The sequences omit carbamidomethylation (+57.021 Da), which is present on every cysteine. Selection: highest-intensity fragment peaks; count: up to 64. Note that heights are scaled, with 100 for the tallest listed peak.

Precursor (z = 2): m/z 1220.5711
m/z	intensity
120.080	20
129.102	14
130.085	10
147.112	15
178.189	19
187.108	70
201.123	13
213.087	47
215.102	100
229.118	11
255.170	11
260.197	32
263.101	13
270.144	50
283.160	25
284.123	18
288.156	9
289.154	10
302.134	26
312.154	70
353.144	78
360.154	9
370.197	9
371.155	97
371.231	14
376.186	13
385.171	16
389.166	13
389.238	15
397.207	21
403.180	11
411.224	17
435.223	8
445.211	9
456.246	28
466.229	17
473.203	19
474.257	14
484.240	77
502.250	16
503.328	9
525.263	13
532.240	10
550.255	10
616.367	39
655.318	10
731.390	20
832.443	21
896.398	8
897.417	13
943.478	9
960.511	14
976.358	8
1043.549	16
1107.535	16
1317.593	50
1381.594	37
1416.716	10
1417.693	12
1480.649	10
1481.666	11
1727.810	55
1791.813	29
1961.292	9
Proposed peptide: DVSSLFPDVVNCM[Oxidation]QTDNLELK, probability 0.99
Modifications: oxidation on M13; Molecular formula: C103H166N26O38S2; Explained intensity: 64%; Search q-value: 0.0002; Neutral mass: 2439.128 Da
Annotated peaks: 120.080 is imm. F; 129.102 is y1-H2O; 130.085 is y1-NH3; 147.112 is y1; 187.108 is a2; 201.123 is SL internal; 213.087 is PD internal; 215.102 is b2; 260.197 is y2; 270.144 is SSL-H2O internal; 284.123 is b3-H2O; 288.156 is SSL internal; 302.134 is b3; 312.154 is PDV internal; 360.154 is FPD internal; 371.155 is b4-H2O; 371.231 is y3-H2O; 389.166 is b4; 389.238 is y3; 411.224 is PDVV internal; 435.223 is SSLF internal; 474.257 is a5; 484.240 is b5-H2O; 502.250 is b5; 525.263 is PDVVN internal; 616.367 is y5; 731.390 is y6; 832.443 is y7; 943.478 is y8-NH3; 960.511 is y8; 1107.535 is y9; 1381.594 is y11; 1480.649 is b13; 1791.813 is y15

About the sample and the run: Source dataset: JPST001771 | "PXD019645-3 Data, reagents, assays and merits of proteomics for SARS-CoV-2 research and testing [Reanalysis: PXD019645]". Experimental condition: material: cells. Proteolytic enzyme: trypsin. Source instrument: Orbitrap Fusion Lumos.